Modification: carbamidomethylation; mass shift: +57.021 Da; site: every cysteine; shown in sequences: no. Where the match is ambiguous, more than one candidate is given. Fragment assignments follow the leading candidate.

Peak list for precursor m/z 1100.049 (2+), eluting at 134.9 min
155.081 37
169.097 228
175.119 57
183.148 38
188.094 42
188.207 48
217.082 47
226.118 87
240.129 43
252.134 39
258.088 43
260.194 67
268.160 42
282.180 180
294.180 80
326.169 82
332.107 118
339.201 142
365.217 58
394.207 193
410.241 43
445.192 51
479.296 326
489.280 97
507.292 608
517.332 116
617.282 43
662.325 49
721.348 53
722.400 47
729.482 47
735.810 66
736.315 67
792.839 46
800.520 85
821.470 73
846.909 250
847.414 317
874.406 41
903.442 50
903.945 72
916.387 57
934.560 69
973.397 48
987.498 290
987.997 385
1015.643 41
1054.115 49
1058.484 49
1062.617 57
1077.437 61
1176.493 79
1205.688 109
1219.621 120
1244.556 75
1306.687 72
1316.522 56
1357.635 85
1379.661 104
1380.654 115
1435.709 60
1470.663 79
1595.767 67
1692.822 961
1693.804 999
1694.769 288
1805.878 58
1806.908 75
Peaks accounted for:
m/z 260.194: y2 +IK
m/z 517.332: y5 +SAV
m/z 729.482: y7 +LV
m/z 800.520: y8 +A
m/z 1062.617: y10 +FD
m/z 1306.687: y12 +ED
m/z 1435.709: y13 +E
m/z 1595.767: y14 +C
m/z 1692.822: y15 +P
m/z 846.909: y15(2+)
m/z 1805.878: y16 +L
m/z 903.442: y16(2+)
m/z 987.498: y18(2+) +PA
m/z 155.081: b2 +GP
m/z 226.118: b3 +A
m/z 394.207: b5 +PA
m/z 507.292: b6 +L
m/z 489.280: b6-H2O
m/z 479.296: a6
m/z 282.180: internal PAL
m/z 847.414: y15(2+) 13C
m/z 903.945: y16(2+) 13C
m/z 987.997: y18(2+) 13C
Rank 1: GPAPALPCEEDFDALVSAVIK (prob. 0.99)
Modified residues: only the fixed ones
Matched intensity: 51%
Protein match: DNA-binding protein SMUBP-2 (Ighmbp2, G3IEZ7)
Location: 864-884
Organism: Cricetulus griseus

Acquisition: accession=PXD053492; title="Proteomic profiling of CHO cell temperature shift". This one is from Cricetulus griseus. The sample: strain: CHO-K1 (monoclonal antibody producing); material: cells; medium: SFM-II; treatment: temperature shift to 31 °C. Protease for the digest: trypsin. MS2 spectra: HCD, acquired on Orbitrap Eclipse.